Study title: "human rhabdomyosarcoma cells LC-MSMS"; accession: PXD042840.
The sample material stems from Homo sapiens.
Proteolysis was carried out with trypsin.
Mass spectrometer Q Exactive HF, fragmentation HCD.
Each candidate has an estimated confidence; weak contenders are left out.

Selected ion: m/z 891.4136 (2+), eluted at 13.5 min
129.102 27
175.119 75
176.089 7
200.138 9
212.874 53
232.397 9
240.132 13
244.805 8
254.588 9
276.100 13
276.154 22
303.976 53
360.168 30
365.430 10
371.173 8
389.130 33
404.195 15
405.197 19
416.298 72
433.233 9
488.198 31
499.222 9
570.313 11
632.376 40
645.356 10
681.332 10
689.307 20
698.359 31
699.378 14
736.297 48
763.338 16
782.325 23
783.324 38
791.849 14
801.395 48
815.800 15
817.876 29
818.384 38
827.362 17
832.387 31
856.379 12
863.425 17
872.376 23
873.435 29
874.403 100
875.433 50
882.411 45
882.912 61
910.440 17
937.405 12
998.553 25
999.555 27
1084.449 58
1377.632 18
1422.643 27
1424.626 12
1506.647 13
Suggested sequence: KAC[+57.0215]PLQPDHTNDEKE (99%)
Modifications: carbamidomethylation on C3; Calculated monoisotopic mass: 1780.8050 Da; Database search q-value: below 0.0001; Protein's organism: Homo sapiens; Neutral mass: 1780.813 Da; Residues the ladder does not order: P4-L5, P7-D8, H9-D12
Annotated peaks:
b2 200.138
y2 276.154
b3 360.168
internal-C[+57.0215]PL 371.173
y3 405.197
b5 570.313
b6-NH3 681.332
b12++ 689.307
b6 698.359
y13-NH3++ 783.324
y13++ 791.849
b14++ 817.876
b14++ iso1 818.384
y14++ 827.362
y7 872.376
parent-H2O++ 882.411
parent-NH3++ 882.912
b8 910.440
y9 1084.449
b12 1377.632
y12 1422.643
b13 1506.647